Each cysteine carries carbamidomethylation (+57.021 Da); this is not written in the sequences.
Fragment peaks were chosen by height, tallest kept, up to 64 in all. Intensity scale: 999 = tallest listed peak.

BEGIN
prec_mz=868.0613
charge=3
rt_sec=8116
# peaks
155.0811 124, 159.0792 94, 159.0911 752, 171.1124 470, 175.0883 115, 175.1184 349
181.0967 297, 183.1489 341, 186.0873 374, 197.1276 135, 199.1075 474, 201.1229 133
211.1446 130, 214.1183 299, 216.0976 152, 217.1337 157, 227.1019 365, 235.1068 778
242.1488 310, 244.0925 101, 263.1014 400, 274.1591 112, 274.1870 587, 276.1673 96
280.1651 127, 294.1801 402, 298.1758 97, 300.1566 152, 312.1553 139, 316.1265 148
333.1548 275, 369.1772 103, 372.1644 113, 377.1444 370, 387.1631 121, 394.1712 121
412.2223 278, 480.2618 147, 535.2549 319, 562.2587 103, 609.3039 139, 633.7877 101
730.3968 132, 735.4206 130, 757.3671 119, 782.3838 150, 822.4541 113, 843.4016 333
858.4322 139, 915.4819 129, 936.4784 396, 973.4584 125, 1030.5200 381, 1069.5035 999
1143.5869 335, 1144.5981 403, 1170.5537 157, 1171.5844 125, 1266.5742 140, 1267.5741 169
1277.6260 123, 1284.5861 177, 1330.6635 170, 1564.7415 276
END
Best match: DFNCWGQLPTVNTPEYAEWFK
ID confidence: 0.90
Modifications: only the fixed ones
Formula: C121H164N28O35S
Share of listed intensity explained: 42%
Bonds covered: 9 of 20
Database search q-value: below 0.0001
Protein match: Crotonyl-CoA reductase (ccrA, Q5LXF6)
Protein positions: 264-284
Protein's organism: Ruegeria pomeroyi
Residues the ladder does not order: D1-F2, C4-V11, P14-E15, Y16-A17, F20-K21
Peak annotations: 159.09 [immonium W], 235.11 [a2], 263.10 [b2], 280.17 [int. PTV-H2O], 294.18 [y2], 298.18 [int. PTV], 372.16 [int. WGQ], 377.14 [b3], 387.16 [int. AEW], 412.22 [int. PTVN], 480.26 [y3], 535.25 [y8 2+], 609.30 [y4], 633.79 [y10-H2O 2+], 782.38 [y13-H2O 2+], 843.40 [y6], 1069.50 [y8], 1170.55 [y9], 1266.57 [y10-H2O], 1267.57 [y10-NH3], 1284.59 [y10], 1564.74 [y13-NH3]

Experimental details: Species in the dataset: Alteromonas macleodii and Ruegeria pomeroyi DSS-3. Sample conditions: strain: DSS-3; material: cells; medium: acetate. Protein digestion was performed with trypsin. Spectrometer: Orbitrap Fusion.